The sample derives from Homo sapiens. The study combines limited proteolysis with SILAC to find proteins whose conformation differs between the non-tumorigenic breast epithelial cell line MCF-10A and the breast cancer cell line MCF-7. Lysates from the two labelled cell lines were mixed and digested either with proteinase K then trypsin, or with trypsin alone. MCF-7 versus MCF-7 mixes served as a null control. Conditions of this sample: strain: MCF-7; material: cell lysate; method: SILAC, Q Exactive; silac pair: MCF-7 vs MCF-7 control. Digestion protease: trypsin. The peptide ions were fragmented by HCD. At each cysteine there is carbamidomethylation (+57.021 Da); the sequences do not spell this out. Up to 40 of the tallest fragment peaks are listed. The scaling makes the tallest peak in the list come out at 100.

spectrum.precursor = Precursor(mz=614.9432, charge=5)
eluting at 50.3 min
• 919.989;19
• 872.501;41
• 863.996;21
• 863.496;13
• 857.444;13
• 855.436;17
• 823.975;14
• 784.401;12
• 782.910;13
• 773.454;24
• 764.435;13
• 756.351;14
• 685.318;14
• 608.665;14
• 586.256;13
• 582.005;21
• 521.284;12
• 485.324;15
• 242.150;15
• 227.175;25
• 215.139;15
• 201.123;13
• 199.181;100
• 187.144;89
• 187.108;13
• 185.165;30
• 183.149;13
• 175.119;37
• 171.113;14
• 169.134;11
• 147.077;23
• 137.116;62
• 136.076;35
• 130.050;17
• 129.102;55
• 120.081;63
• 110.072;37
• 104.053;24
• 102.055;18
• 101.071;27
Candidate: LIGDAAKNQVAMNPTNTVFDAKRLIGRR selected as M+1
Reliability: 90%
Elemental formula: C132H225N43O39S
Calculated mass: 3068.6666 Da
Explained intensity: 43%
Neutral mass: 3069.680 Da (M+1 peak)
Order not shown by the fragments: G3-N13, N16-D20, A21-R27
Interpreted peaks: 175.12 [y1]; 485.32 [y8^2]; 773.45 [y13^2]; 823.98 [y14^2]; 872.50 [y15^2]; 582.01 [y15^3]; 227.18 [b2]; 863.50 [y15-18^2]; 864.00 [y15-17^2]; 199.18 [a2]; 171.11 [internal IG]; 201.12 [internal TV]; 101.07 [imm Q]; 104.05 [imm M]; 120.08 [imm F]